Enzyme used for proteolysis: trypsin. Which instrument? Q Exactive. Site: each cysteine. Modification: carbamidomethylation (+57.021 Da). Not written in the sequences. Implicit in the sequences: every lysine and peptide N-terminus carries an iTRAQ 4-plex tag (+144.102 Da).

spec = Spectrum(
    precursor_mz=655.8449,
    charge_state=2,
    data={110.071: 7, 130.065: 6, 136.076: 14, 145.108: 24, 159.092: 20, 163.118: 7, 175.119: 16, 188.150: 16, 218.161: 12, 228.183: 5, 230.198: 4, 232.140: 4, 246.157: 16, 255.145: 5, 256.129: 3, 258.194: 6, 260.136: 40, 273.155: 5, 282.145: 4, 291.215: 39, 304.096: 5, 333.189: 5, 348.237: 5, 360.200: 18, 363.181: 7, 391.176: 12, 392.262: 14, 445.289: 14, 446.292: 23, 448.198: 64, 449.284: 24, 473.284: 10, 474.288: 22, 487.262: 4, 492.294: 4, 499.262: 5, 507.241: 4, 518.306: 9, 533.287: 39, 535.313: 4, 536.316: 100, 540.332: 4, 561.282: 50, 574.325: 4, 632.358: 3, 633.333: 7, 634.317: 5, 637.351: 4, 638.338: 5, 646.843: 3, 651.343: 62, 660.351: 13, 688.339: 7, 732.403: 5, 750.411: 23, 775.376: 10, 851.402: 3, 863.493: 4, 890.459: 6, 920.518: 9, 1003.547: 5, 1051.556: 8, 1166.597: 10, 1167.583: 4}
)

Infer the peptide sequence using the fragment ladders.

The precursor, m/z 655.8449 with charge state 2+, has neutral mass 1309.675 Da.

y ladder as read from the C-terminus, with water plus a proton (19.018) as the base:
y1 291.215: +272.197 = K(+144.10)
y2 392.262: +101.047 = T
y3 449.284: +57.022 = G
y4 536.316: +87.032 = S
y5 651.343: +115.027 = maybe D
y6 750.411: +99.068 = V
y7 863.493: +113.082 = L/I
y8 920.518: +57.025 = G
y9 1051.556: +131.038 = M
Final y -> MH+: 259.13 = D with the terminal +144.10

Start at 1.007 (a proton) and follow the b series from the N-terminus:
b1 260.136: +259.129 = D with the terminal +144.10
b2 391.176: +131.040 = M
b3 448.198: +57.022 = G
b4 561.282: +113.084 = L/I
b5 660.351: +99.069 = V
b6 775.376: +115.025 = maybe D

So far the sequence reads DMGLV{115.025}SGTK, with masses in place of the unread parts. L = Leu or Ile.

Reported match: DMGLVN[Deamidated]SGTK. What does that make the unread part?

N[Deamidated] weighs 115.027, for the gap of 115.025.
Calculated mass 1309.679 Da; observed 1309.675 Da.

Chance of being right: 0.99
Peaks accounted for:
291.215	y1
392.262	y2
449.284	y3
536.316	y4
651.343	y5
750.411	y6
863.493	y7
920.518	y8
1051.556	y9
260.136	b1
391.176	b2
448.198	b3
561.282	b4
660.351	b5
775.376	b6
518.306	y4-H2O
633.333	y5-H2O
634.317	y5-NH3
732.403	y6-H2O
232.140	a1
363.181	a2
533.287	a4
632.358	a5
646.843	precursor-H2O 2+
145.108	whole tag